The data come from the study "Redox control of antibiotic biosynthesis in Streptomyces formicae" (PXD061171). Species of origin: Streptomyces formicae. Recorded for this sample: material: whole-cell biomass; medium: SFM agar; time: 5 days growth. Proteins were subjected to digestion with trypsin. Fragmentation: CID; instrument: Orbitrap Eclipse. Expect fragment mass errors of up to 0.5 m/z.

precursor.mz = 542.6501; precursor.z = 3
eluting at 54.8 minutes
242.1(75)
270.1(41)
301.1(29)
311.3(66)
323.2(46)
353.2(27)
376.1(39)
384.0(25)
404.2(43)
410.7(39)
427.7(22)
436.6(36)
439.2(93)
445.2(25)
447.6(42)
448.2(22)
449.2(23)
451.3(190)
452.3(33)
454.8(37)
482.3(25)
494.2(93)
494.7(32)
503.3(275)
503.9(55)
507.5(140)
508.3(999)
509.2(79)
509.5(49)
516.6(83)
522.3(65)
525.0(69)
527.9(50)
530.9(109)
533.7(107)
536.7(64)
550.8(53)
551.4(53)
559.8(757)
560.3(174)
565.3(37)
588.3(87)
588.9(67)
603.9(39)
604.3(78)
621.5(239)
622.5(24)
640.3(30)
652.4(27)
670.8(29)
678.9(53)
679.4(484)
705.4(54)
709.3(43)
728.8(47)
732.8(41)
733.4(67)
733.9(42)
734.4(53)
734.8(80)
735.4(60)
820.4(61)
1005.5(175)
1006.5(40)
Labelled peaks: 451.3: y1, 508.3: y2, 621.5: y3, 404.2: b1, 705.4: b4, 820.4: b5, 410.7: b5(2+), 439.2: b6(2+), 1005.5: b7, 559.8: b8(2+), 588.3: b9(2+), 494.2: b7-H2O(2+), 452.3: y1 M+1, 509.2: y2 M+1, 622.5: y3 M+1, 1006.5: b7 M+1
Assignment: [TMTpro]-VEATDGQIGK[TMTpro] [99%]
Molecular formula: C58[13C]14H122N14[15N]4O23 | Share of listed intensity explained: 48% | Bonds covered: 7 of 9 | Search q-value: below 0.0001 | Measured neutral mass: 1624.928 Da | Stretches of unproven order: E2-T4